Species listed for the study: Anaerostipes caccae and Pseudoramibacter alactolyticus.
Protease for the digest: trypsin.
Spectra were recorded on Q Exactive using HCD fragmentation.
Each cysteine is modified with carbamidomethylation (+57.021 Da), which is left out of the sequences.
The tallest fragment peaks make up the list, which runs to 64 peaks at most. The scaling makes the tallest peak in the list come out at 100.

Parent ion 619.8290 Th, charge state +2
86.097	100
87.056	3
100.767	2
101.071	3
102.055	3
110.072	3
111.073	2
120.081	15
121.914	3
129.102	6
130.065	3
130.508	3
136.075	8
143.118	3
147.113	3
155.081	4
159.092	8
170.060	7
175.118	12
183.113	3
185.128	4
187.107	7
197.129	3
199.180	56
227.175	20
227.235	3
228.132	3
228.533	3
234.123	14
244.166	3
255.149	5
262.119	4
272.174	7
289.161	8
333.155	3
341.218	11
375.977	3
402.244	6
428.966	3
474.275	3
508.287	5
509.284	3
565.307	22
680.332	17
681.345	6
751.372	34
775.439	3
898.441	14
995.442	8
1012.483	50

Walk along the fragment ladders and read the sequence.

In neutral form, the 2+ precursor at m/z 619.8290 has a mass of 1237.643 Da.

y ladder, read from the C-terminal end, beginning with water plus a proton (19.018):
y1 175.118: +156.100 = R
y? 289.161: +114.043 = perhaps N, or G + G
y? 402.244: +113.083 = L/I
y? 565.307: +163.063 = Y
y? 680.332: +115.025 = D
y? 751.372: +71.040 = A
y? 898.441: +147.069 = F
y? 1012.483: +114.042 = N
The whole peptide (MH+) lies 226.17 above the last y ion, matching perhaps L/I + L/I

Reading from the N-terminal end, the b series starts at a proton (1.007):
b2 227.175: +226.168 = perhaps L/I + L/I
b3 341.218: +114.043 = N

That gives <gap 226.168>NFADYL<gap 114.043>R; these steps do not settle the rest. L stands for leucine or isoleucine, which have the same mass.

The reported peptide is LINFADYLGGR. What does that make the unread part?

226.168 = LI (calculated 226.168)
114.043 = GG (calculated 114.043)
Total: 1237.646 Da calculated, 1237.643 Da from the precursor.

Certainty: near certain, 99%
Ion assignments: 86.097 = imm L/I, 87.056 = imm N, 120.081 = imm F, 136.075 = imm Y, 175.118 = y(1), 199.180 = a(2), 227.175 = b(2), 228.132 = int IN, 234.123 = int NF-CO, 262.119 = int NF, 289.161 = y(3), 333.155 = int NFA, 341.218 = b(3), 402.244 = y(4), 565.307 = y(5), 680.332 = y(6), 751.372 = y(7), 898.441 = y(8), 1012.483 = y(9)